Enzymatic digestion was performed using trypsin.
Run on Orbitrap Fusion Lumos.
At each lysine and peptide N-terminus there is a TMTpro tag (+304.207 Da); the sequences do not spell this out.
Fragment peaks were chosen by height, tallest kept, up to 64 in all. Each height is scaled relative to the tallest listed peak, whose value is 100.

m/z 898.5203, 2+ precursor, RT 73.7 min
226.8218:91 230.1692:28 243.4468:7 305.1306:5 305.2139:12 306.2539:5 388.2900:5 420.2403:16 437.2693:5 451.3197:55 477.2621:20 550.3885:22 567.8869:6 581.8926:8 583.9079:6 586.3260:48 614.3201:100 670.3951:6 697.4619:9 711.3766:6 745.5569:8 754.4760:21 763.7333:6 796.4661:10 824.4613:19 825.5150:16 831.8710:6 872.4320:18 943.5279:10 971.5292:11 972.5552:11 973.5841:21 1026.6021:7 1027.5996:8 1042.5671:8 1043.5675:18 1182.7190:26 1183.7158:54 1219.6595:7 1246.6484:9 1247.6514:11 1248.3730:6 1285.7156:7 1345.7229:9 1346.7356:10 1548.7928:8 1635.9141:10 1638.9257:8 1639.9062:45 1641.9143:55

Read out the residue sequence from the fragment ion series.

For the precursor at m/z 898.5203 in charge state 2+, the neutral mass is 1795.026 Da.

With water plus a proton (19.018) as the starting point, the y ladder from the C-terminus reads:
y1 451.3197: +432.3019 = K(+304.21)
y2 550.3885: +99.0688 = V
y3 697.4619: +147.0734 = F
y4 754.4760: +57.0141 = G
y5 825.5150: +71.0390 = A
y? 1182.7190: +357.2040 = a stretch of undetermined residues
Last y ion to whole peptide (MH+): 613.31 = a stretch of undetermined residues

The b ions, taken from the N-terminus, build up from a proton (1.007):
b1 420.2403: +419.2330 = D with the terminal +304.21
b2 477.2621: +57.0218 = G
b3 614.3201: +137.0580 = H
b4 711.3766: +97.0565 = P
b5 824.4613: +113.0847 = L/I
b6 971.5292: +147.0679 = F
b7 1042.5671: +71.0379 = A
b9 1246.6484: +204.0813 = possibly F + G
b10 1345.7229: +99.0745 = V
What remains between the final b ion and the whole peptide (MH+, less water)? 432.30 = K(+304.21)

The peptide matched here is DGHPLFAGFVK; its mass is calculated as 1795.028 Da. The mass differences alone cannot distinguish L from I.

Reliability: 99%
Fragment ions:
cleaved tag	305.2139
b1	420.2403
y1	451.3197
b2	477.2621
y2	550.3885
a3	586.3260
b3	614.3201
y3	697.4619
b4	711.3766
y4	754.4760
a5	796.4661
b5	824.4613
y5	825.5150
a6	943.5279
b6	971.5292
b7	1042.5671
y8	1182.7190
b9	1246.6484
b9 iso1	1247.6514
b10	1345.7229
b10 iso1	1346.7356